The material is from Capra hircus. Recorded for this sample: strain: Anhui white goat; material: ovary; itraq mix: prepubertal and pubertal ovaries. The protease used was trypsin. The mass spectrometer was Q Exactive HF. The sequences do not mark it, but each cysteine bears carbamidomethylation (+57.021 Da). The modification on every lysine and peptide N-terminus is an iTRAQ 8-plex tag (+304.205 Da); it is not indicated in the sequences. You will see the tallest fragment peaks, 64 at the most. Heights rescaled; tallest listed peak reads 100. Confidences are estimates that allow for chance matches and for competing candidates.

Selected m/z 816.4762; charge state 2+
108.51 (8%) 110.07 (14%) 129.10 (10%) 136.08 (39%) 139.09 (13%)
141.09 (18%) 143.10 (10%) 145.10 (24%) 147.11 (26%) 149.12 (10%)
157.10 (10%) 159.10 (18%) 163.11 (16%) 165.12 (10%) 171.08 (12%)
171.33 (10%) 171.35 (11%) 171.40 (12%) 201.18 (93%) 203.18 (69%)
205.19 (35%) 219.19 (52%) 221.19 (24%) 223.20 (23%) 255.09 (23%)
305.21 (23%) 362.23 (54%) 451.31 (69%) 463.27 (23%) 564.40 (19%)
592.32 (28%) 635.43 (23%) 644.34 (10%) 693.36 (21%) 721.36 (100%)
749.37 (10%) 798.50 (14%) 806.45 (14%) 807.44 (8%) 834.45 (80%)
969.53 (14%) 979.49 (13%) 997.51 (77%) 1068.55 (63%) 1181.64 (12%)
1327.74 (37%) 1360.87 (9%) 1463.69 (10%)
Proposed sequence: GTEELYAIK (prob. 99%)
Formula: C60[13C]14H122N16[15N]2O22
Bond coverage: 8 of 8
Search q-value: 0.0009
Observed mass: 1630.938 Da
Marked peaks: imm Y at 136.08; cleaved tag at 305.21; b1 at 362.23; y1 at 451.31; b2 at 463.27; y2 at 564.40; b3 at 592.32; y3 at 635.43; a4 at 693.36; b4 at 721.36; y4 at 798.50; a5 at 806.45; b5 at 834.45; b6-H2O at 979.49; b6 at 997.51; b7 at 1068.55; b8 at 1181.64